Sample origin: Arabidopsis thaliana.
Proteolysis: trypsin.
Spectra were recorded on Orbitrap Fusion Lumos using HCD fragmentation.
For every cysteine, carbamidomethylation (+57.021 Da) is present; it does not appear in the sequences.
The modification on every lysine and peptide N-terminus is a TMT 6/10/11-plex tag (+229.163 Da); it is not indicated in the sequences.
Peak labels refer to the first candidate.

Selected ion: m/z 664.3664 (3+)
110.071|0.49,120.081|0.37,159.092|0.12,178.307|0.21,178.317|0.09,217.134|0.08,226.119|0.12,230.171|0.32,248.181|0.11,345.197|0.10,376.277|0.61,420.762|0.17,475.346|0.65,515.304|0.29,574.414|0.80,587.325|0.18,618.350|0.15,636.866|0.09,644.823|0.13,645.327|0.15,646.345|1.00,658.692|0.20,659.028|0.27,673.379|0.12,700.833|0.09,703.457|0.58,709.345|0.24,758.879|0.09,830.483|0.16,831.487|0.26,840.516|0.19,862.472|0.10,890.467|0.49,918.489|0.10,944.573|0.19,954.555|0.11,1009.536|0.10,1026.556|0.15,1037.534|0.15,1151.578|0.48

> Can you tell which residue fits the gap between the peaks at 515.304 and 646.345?
Taking the difference yields 131.041, in agreement with methionine (M), residue mass 131.040.

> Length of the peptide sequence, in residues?
It has 13 residues.

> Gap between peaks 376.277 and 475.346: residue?
The gap amounts to 99.069; the matching residue is valine (V) at residue mass 99.068.

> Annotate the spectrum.
110.071  imm. H
120.081  imm. F
230.171  intact tag
345.197  b(1)
376.277  y(1)
420.762  y(5)^2
475.346  y(2)
515.304  b(3)
574.414  y(3)
618.350  a(4)
644.823  b(9)^2
645.327  b(9)^2 isotope
646.345  b(4)
658.692  precursor-NH3^3
659.028  precursor-NH3^3 isotope
673.379  y(9)^2
700.833  b(10)-NH3^2
703.457  y(4)
709.345  b(10)^2
758.879  b(11)^2
840.516  y(5)
862.472  a(6)
890.467  b(6)
954.555  y(6)
1009.536  a(7)
1037.534  b(7)
1151.578  b(8)

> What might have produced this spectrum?
DLGMPFFNHEVVK
Confidence in the match: confident, 99%